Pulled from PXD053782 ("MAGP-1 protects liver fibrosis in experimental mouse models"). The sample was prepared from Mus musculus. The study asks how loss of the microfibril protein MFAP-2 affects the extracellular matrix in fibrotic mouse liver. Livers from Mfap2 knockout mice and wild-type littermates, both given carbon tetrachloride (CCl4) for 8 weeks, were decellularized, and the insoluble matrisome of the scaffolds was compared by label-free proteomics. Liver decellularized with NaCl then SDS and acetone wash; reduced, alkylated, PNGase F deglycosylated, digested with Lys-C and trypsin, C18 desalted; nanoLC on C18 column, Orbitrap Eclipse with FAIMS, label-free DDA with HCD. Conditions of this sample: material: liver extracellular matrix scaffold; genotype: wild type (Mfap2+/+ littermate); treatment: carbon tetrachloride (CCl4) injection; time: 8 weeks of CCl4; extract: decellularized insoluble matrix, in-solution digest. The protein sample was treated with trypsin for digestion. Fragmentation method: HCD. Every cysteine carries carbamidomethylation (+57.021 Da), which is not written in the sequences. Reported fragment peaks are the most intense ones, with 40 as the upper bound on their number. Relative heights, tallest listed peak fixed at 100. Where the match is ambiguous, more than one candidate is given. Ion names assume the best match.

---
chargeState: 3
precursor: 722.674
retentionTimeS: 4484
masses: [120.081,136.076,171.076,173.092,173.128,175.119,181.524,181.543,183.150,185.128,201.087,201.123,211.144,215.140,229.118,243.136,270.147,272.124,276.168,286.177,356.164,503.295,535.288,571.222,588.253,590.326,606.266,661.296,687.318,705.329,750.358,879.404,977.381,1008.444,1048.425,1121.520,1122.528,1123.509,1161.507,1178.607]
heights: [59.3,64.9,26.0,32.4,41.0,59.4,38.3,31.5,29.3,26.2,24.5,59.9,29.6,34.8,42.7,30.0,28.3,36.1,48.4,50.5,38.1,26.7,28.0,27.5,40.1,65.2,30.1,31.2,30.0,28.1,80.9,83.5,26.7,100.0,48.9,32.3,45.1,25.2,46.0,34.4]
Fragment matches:
y1 +R 175.119
y2 +T 276.168
y4 +NI 503.295
y5 +S 590.326
y6 +C 750.358
y7 +E 879.404
y8 +E 1008.444
y9 +L 1121.520
b2 +LD 229.118
b6 661.296
a2 201.123
internal-AAE 272.124
internal-TAL 286.177
Interpretation: LDEMTALAAELEECSNITR (confident)
PTMs: only the fixed ones
Chemical formula: C88H148N24O35S2
Monoisotopic mass: 2164.9980 Da
Intensity explained: 43%
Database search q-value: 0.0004
Source protein: Interferon-induced very large GTPase 1 (Gvin1, Q80SU7)
Residues: 1641-1659
Taxon: Mus musculus
Neutral mass: 2165.000 Da